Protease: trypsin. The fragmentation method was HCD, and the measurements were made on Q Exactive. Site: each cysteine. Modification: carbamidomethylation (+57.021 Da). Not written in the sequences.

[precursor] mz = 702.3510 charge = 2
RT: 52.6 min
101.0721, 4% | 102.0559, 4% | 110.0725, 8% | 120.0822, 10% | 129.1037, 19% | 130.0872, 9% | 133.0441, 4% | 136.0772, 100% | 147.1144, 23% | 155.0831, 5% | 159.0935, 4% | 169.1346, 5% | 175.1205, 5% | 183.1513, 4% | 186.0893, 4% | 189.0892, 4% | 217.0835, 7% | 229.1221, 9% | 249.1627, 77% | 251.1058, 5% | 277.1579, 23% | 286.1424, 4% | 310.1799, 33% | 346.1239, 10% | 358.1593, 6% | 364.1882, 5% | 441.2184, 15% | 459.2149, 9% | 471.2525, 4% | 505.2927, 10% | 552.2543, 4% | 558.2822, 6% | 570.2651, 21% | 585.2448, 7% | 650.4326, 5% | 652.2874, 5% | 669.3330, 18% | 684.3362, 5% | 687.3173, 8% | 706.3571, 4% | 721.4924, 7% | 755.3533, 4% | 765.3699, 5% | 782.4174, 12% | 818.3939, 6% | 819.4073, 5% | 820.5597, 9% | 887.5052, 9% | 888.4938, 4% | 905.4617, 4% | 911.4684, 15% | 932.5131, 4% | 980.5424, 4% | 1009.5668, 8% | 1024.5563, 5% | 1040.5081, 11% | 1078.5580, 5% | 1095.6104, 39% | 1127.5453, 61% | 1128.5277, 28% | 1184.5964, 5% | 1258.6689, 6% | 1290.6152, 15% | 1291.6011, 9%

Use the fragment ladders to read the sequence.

The precursor appears at m/z 702.3510 with charge 2+; its neutral mass is 1402.687 Da.

y-ion ladder, read starting at the C-terminus, from H2O plus a proton (19.018):
y1 147.1144: +128.0966 = K
y2 310.1799: +163.0655 = Y
y3 441.2184: +131.0385 = M
y4 570.2651: +129.0467 = E
y5 669.3330: +99.0679 = V
y6 782.4174: +113.0844 = L/I
y7 911.4684: +129.0510 = E
y8 1040.5081: +129.0397 = E
y9 1127.5453: +87.0372 = S
y10 1290.6152: +163.0699 = Y
End of the y ladder to MH+: 113.08 = L/I

b ions: N-terminus first, starting mass one proton (1.007):
b2 277.1579: +276.1506 = possibly L/I + Y (order not shown)
b3 364.1882: +87.0303 = S

The peptide in the match is IYSEEIVEMYK, at 1402.669 Da by calculation. The steps do not tell L from I, so the letters chosen there are not shown by the ladders.

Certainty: 99%
Peak labels: 147.1144 y1+ | 310.1799 y2+ | 441.2184 y3+ | 570.2651 y4+ | 669.3330 y5+ | 782.4174 y6+ | 911.4684 y7+ | 1040.5081 y8+ | 1127.5453 y9+ | 1290.6152 y10+ | 277.1579 b2+ | 364.1882 b3+ | 129.1037 y1-H2O+ | 130.0872 y1-NH3+ | 552.2543 y4-H2O+ | 249.1627 a2+ | 189.0892 int(SE-CO) | 217.0835 int(SE) | 229.1221 int(VE) | 251.1058 int(YS) | 459.2149 int(SEEI) | 471.2525 int(EEIV) | 102.0559 E immonium | 136.0772 Y immonium